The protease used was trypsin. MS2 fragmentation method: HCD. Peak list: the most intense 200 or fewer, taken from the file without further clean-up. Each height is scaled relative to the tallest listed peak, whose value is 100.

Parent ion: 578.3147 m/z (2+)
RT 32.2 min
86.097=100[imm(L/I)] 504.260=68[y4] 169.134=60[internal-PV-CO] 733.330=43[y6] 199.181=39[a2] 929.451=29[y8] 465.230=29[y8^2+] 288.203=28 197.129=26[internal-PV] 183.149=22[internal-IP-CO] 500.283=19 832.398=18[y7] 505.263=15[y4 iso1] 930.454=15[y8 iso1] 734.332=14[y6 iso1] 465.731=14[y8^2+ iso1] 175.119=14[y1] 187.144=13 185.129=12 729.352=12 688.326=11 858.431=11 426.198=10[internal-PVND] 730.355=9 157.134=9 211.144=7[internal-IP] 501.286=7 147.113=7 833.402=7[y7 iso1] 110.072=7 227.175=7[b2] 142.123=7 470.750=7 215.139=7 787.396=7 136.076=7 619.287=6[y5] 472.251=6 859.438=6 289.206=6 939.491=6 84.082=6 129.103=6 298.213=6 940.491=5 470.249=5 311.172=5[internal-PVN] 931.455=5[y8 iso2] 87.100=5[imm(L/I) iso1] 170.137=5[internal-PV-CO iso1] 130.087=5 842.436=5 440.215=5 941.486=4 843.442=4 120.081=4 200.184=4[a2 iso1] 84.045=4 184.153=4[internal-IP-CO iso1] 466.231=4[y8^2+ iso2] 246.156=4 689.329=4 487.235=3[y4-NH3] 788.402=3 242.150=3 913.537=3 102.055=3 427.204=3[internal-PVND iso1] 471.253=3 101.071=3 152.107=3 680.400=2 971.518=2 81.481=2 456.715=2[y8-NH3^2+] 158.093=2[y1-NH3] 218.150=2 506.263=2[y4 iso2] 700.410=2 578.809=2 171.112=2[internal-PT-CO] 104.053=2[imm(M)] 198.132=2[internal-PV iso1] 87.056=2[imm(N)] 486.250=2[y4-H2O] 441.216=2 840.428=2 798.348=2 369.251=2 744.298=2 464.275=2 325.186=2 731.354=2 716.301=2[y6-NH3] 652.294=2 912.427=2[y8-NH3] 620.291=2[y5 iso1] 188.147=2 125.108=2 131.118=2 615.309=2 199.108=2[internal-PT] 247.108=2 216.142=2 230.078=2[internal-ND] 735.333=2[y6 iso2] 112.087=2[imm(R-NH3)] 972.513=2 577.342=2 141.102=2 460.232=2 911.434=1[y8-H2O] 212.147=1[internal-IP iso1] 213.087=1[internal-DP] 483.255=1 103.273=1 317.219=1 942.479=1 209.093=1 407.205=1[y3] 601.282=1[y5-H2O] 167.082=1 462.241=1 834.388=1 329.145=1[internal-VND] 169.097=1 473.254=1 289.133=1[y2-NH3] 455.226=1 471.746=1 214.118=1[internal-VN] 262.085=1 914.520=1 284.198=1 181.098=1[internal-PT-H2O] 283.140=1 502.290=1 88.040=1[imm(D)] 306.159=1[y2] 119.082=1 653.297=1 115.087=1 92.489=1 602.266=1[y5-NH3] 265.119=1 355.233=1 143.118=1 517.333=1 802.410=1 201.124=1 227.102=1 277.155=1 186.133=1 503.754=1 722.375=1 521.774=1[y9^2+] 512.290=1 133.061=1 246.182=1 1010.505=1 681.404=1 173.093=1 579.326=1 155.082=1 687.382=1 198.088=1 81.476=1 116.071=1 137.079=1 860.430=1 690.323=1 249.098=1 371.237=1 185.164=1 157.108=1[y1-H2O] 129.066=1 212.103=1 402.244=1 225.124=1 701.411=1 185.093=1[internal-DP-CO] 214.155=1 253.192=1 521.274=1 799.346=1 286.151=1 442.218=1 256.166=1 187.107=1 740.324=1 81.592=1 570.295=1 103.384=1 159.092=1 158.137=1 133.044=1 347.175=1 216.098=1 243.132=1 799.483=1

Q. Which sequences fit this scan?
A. LIPVNDPTMR (99%)

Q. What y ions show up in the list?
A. y1, y2, y3, y4, y5, y6, y7, y8 and y9.

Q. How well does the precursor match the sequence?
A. Using the theoretical m/z of 578.3132, one obtains an error of +2.7 ppm.